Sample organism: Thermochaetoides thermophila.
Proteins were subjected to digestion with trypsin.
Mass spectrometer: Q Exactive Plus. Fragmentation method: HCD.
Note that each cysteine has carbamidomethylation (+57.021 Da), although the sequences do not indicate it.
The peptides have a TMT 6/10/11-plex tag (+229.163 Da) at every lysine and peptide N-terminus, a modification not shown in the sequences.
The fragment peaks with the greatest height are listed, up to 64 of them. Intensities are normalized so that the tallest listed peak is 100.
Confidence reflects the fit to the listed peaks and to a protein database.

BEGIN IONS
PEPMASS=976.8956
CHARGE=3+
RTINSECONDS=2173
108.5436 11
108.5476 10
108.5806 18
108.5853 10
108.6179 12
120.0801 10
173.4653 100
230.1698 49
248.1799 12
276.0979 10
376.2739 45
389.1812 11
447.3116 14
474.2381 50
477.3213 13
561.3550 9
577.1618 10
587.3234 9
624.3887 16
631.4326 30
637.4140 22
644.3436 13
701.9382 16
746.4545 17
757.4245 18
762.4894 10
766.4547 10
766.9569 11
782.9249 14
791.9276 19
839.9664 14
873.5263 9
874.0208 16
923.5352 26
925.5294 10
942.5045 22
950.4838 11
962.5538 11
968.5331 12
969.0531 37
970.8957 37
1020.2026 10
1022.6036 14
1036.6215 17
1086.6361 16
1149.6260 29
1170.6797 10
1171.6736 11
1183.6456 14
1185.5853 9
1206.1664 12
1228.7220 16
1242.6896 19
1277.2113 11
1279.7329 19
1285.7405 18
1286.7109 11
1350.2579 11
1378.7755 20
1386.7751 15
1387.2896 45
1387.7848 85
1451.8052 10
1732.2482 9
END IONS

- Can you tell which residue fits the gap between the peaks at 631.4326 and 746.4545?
  Gap 115.0219: aspartate (D), residue mass 115.0269.

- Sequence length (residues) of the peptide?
  A total of 21 residues.

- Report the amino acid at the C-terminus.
  Lysine, i.e. K.

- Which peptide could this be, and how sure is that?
  - EDLGIQGLQTLEEGLKDLAAK (prob. 99%)

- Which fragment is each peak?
  b2 474.2381, cleaved tag 230.1698, y1 376.2739, precursor-H2O 3+ 970.8957, y4 631.4326, b17 2+ 1149.6260, y8 2+ 637.4140, b7 942.5045, b5 757.4245, y20 2+ 1285.7405, y5 746.4545, y12 2+ M+1 874.0208, y9 2+ 701.9382, y16 2+ 1086.6361, y15 2+ 1022.6036, y2 447.3116, b9 1183.6456, b4 644.3436, b18 2+ 1206.1664, y18 2+ 1171.6736, y10 2+ M+1 766.9569, b20 2+ 1277.2113, y10 2+ 766.4547, y12 2+ 873.5263, b3 587.3234